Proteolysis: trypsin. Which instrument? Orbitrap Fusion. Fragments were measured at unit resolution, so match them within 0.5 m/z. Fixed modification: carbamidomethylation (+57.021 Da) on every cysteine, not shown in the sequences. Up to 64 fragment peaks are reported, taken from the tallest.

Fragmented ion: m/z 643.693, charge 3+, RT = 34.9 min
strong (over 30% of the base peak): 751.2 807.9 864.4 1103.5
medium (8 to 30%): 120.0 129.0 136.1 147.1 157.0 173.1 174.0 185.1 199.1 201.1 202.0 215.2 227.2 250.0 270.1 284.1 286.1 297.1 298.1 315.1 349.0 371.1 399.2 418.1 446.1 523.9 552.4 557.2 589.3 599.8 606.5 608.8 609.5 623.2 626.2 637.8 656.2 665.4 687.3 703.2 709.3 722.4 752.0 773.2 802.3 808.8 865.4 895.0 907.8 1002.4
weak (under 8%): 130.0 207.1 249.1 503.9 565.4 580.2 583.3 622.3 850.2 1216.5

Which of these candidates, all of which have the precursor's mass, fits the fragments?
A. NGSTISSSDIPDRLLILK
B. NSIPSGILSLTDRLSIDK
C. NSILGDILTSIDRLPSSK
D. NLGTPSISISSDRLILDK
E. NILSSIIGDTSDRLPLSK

Pick C, NSILGDILTSIDRLPSSK. The counts of b and y ions that match are 5 for A, 7 for B, 16 for C, 4 for D and 7 for E.

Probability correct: 0.99
Matched peaks: 147.1 = y1 | 418.1 = y4 | 687.3 = y6 | 802.3 = y7 | 1002.4 = y9 | 1103.5 = y10 | 552.4 = y10^2+ | 1216.5 = y11 | 608.8 = y11^2+ | 665.4 = y12^2+ | 751.2 = y14^2+ | 807.9 = y15^2+ | 864.4 = y16^2+ | 907.8 = y17^2+ | 202.0 = b2 | 315.1 = b3 | 622.3 = b12^2+ | 129.0 = y1-H2O | 297.1 = b3-H2O | 583.3 = b6-NH3 | 174.0 = a2 | 637.8 = precursor-H2O^3+